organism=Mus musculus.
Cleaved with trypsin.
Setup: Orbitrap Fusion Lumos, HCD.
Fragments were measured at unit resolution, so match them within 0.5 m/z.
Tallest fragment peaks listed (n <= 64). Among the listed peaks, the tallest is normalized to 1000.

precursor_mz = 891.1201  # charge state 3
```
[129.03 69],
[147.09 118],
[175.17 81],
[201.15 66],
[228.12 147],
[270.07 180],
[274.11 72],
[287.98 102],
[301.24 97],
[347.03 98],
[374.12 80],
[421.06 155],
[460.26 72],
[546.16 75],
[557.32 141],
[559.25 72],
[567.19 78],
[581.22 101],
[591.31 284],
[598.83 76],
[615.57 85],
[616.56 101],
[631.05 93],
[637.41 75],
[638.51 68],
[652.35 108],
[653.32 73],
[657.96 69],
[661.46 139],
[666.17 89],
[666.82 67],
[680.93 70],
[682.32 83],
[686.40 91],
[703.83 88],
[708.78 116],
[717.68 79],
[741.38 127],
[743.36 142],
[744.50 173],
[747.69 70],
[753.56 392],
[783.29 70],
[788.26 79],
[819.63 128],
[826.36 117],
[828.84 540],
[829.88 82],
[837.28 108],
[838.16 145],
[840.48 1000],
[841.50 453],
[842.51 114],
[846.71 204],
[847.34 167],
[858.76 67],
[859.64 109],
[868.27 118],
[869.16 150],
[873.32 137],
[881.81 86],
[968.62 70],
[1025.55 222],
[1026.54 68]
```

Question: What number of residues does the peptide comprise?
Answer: The peptide has 26 residues.

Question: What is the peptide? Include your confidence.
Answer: SSAQTAGSDNKNC(cam)LVLGQPGEALVVR, confident, 99%

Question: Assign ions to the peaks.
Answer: y2 +VR 274.11 | y5 +ALV 557.32 | y6 +E 686.40 | y7 +G 743.36 | y8 +P 840.48 | y9 +Q 968.62 | y10 +G 1025.55 | b4 374.12 | b6 +TA 546.16 | b12²⁺ 581.22 | b14²⁺ +C(cam)L 717.68 | b3-H2O 228.12 | b9-NH3 788.26 | b13-H2O²⁺ 652.35 | b14-H2O²⁺ 708.78 | a2 147.09 | y1 or b2 175.17 | b13²⁺ or y18³⁺ 661.46 | y8 M+1 841.50 | y10 M+1 1026.54

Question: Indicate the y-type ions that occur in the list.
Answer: y2, y5, y6, y7, y8, y9 and y10.